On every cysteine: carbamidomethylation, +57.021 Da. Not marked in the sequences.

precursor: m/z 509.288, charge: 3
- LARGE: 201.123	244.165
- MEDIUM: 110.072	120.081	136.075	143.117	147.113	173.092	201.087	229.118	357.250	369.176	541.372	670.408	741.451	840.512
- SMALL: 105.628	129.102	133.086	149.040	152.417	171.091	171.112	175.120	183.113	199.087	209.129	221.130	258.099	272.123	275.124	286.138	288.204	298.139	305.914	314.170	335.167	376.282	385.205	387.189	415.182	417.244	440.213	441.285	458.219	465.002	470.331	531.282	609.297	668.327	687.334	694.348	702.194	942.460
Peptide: DIADVTAVAEAILPK
Confidence in the match: confident
Calculated monoisotopic mass: 1524.8399 Da
Bonds covered: 10 of 14
Annotation: 129.102 y1-18, 143.117 AV-28 internal, 147.113 y1, 171.112 AV internal, 173.092 TA internal, 201.087 AE internal, 201.123 a2, 229.118 b2, 244.165 y2, 272.123 AEA internal, 286.138 ADV internal, 314.170 EAI internal, 357.250 y3, 385.205 AEAI internal, 387.189 a4, 415.182 b4, 470.331 y4, 541.372 y5, 668.327 b7-18, 670.408 y6, 741.451 y7, 840.512 y8

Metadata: The sample material stems from Homo sapiens. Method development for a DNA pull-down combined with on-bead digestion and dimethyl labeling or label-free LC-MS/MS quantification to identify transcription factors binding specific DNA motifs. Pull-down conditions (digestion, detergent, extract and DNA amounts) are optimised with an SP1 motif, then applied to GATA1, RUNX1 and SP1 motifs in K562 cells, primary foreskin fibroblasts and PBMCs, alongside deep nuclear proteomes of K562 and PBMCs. Experimental condition: material: peripheral blood mononuclear cell nuclear extract; treatment: none (nuclear proteome); extract: nuclear extract, FASP digest; method: label-free, SAX fractionation; fraction: SAX pH 4. The enzyme used for digestion was trypsin. The fragments were produced by HCD.